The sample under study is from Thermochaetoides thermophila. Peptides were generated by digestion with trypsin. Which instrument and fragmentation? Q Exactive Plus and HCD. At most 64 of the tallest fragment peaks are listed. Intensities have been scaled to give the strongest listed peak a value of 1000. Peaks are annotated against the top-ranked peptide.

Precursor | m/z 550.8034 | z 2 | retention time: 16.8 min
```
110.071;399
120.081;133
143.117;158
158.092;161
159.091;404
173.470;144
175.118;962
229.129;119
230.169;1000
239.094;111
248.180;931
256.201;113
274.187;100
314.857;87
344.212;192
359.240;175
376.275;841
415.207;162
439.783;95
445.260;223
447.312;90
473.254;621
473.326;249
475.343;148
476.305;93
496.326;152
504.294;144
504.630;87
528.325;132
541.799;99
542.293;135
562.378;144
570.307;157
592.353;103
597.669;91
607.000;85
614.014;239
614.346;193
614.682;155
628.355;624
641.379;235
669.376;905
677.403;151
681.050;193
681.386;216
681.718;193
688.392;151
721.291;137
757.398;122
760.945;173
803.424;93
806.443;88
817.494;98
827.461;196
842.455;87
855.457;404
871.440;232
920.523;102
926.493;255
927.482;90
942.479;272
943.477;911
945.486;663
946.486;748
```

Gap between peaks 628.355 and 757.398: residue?
Peak-to-peak difference 129.043; matches glutamate (E), residue mass 129.043.

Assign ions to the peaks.
175.118 [y1 +R], 628.355 [y5], 757.398 [y6 +E], 344.212 [b1 +[TMT6plex]-N], 473.254 [b2 +E], 570.307 [b3 +P], 669.376 [b4 +V], 855.457 [b5 +W], 926.493 [b6 +A], 158.092 [y1-NH3], 229.129 [y2-NH3], 415.207 [y3-NH3], 445.260 [a2], 641.379 [a4], 827.461 [a5], 541.799 [parent-H2O²⁺], 542.293 [parent-NH3²⁺], 159.091 [imm. W], 230.169 [intact tag]

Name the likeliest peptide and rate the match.
[TMT6plex]-NEPVWAR
Estimated confidence: 99%

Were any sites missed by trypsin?
No site was missed.